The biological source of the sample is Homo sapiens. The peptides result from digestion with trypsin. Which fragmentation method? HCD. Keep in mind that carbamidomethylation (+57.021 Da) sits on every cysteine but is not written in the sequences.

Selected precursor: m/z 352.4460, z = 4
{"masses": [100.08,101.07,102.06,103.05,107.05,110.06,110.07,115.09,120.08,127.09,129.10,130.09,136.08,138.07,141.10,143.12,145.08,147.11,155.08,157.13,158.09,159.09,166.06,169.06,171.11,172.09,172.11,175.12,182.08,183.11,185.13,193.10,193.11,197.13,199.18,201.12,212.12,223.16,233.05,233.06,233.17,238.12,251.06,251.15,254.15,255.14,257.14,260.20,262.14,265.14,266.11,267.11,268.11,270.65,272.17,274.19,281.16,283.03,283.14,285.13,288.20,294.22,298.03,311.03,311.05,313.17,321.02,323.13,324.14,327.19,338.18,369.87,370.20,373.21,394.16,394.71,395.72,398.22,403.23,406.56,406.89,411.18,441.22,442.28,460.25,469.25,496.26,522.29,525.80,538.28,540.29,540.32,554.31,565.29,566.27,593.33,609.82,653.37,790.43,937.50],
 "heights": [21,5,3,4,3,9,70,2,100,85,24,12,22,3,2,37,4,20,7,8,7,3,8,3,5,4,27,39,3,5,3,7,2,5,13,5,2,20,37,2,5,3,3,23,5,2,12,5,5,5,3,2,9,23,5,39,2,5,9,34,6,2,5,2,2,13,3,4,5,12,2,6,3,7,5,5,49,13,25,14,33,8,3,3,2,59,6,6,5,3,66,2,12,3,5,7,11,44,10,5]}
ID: [Carbamyl]-KQGIFHIHEVR, secure
Modified residues: carbamylation on the N-terminus
Molecular formula: C63H99N21O16
Matched intensity: 60%
Bonds covered: 10 of 10
Measured neutral mass: 1405.755 Da
Marked peaks: 120.08 immonium F; 110.07 immonium H; 540.29 y_4; 469.25 y_7^2; 395.72 y_6^2; 653.37 y_5; 175.12 y_1; 274.19 y_2; 143.12 internal GI-28; 285.13 internal FH; 172.11 b_1; 403.23 y_3; 270.65 y_4^2; 251.15 internal HI; 223.16 internal HI-28; 313.17 y_7^3; 398.22 internal IFH; 327.19 y_5^2; 554.31 y_9^2; 257.14 internal FH-28; 609.82 y_10-17^2; 790.43 y_6; 283.14 b_2-17; 158.09 y_1-17; 369.87 y_9^3; 937.50 y_7; 101.07 immonium Q; 272.17 a_2; 525.80 y_8^2; 171.11 internal GI; 102.06 immonium E; 267.11 internal HE; 460.25 y_7-18^2; 193.11 y_3-18^2